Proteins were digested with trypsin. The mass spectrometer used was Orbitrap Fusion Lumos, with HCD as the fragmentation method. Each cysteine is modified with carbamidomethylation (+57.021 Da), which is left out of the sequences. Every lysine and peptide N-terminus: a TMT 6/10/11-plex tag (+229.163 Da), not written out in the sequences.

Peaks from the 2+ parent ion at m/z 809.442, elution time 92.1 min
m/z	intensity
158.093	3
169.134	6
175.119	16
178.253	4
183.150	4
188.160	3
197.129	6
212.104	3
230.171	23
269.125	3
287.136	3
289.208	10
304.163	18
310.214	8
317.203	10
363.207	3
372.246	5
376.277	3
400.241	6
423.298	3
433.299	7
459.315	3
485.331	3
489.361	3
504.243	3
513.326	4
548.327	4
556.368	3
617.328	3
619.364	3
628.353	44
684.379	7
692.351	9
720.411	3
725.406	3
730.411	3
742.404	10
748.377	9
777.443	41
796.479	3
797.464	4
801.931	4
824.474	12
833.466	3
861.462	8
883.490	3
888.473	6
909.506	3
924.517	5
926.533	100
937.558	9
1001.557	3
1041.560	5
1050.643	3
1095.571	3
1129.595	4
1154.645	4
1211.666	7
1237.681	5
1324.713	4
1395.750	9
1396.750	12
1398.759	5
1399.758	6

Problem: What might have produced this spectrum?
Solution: SM(+15.99)LDPVLLAEER
Certainty: 0.99

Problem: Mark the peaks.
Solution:
158.093	y(1)-NH3
175.119	y(1)
230.171	intact tag
287.136	y(2)-NH3
289.208	a(1)
304.163	y(2)
310.214	int. PVL
317.203	b(1)
400.241	b(2)-CH4SO
423.298	int. PVLL
504.243	y(4)
513.326	b(3)-CH4SO
617.328	y(5)
628.353	b(4)-CH4SO
692.351	b(4)
725.406	b(5)-CH4SO
730.411	y(6)
777.443	precursor-CH4SO²⁺
824.474	b(6)-CH4SO
888.473	b(6)
909.506	y(8)-NH3
926.533	y(8)
937.558	b(7)-CH4SO
1001.557	b(7)
1041.560	y(9)
1050.643	b(8)-CH4SO
1154.645	y(10)
1237.681	y(11)-CH4SO

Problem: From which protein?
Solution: ATP-dependent DNA helicase (Dhaf_1514, B8FP41), residues 597 to 608.

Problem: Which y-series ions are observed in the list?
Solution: y1, y2, y4, y5, y6, y8, y9 and y10.

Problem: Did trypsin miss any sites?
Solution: Missed cleavages: none.